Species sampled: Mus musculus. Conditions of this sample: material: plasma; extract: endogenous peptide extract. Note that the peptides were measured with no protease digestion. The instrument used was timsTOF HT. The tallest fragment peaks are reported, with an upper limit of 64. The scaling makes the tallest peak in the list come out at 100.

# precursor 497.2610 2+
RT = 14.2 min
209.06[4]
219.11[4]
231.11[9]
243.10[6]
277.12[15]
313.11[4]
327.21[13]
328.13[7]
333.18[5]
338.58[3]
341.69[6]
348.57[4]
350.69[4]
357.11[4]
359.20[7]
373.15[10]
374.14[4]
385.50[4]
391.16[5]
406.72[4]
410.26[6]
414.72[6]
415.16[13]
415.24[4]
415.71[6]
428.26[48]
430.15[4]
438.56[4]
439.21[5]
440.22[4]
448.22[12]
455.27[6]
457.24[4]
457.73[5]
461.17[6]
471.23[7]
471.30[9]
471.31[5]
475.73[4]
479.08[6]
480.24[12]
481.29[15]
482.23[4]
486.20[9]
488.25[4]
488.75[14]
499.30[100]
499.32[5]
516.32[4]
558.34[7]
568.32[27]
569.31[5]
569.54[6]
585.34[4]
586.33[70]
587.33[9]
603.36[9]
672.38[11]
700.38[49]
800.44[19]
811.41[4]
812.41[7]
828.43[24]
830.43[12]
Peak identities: b3 = 327.21; b4 = 428.26; b5 = 499.30; b6 = 586.33; b7 = 700.38; b7 2+ = 350.69; b8 = 828.43; b8 2+ = 414.72; y2-NH3 = 277.12; y3-NH3 = 391.16; b4-H2O = 410.26; b5-H2O = 481.29; b6-H2O = 568.32; b6-NH3 = 569.31; b7-H2O 2+ = 341.69; b8-NH3 = 811.41; a5 = 471.30; a6 = 558.34; a7 = 672.38; a8 = 800.44; parent-H2O 2+ = 488.25; parent-NH3 2+ = 488.75
Call: RGLTASNQF (0.99)
PTMs: none
Elemental formula: C42H68N14O14
Theoretical neutral mass: 992.5039 Da
Precursor error: +3.5 ppm
Share of listed intensity explained: 64%
Backbone bonds with an ion: 6 of 8
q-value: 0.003
Protein match: FERM, ARHGEF and pleckstrin domain-containing protein 1 (Farp1, F8VPU2)
Taxon: Mus musculus
Residues the ladder does not order: R1-L3